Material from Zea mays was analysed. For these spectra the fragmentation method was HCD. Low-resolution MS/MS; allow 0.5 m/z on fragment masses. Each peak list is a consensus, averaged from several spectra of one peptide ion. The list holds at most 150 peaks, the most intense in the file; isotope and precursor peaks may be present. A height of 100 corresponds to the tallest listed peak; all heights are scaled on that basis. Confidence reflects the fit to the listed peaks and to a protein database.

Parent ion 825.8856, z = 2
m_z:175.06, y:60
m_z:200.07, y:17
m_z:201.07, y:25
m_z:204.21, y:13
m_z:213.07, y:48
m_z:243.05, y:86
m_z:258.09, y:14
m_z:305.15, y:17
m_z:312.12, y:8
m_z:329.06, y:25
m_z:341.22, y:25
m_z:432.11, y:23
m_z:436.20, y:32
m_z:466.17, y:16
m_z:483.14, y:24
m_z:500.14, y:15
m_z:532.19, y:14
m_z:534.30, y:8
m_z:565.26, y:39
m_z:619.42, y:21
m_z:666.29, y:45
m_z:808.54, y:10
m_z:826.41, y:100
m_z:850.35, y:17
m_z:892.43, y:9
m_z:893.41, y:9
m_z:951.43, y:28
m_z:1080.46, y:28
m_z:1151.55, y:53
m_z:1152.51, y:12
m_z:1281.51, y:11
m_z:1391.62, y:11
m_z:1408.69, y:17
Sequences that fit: {"NQQEAETAITEMTGK": 0.99}
Molecular formula: C66H111N19O28S
Residues the ladder does not order: N1-Q2, Q3-E4, A8-I9, G14-K15
Assigned peaks: 243.05 [b2], 1151.55 [y11], 666.29 [y6], 565.26 [y5], 436.20 [y4], 951.43 [y9], 1080.46 [y10], 483.14 [b4-NH3], 305.15 [y3], 850.35 [y8], 1408.69 [y13], 500.14 [b4], 204.21 [y2], 1152.51 [y11 isotope], 1391.62 [y13-NH3]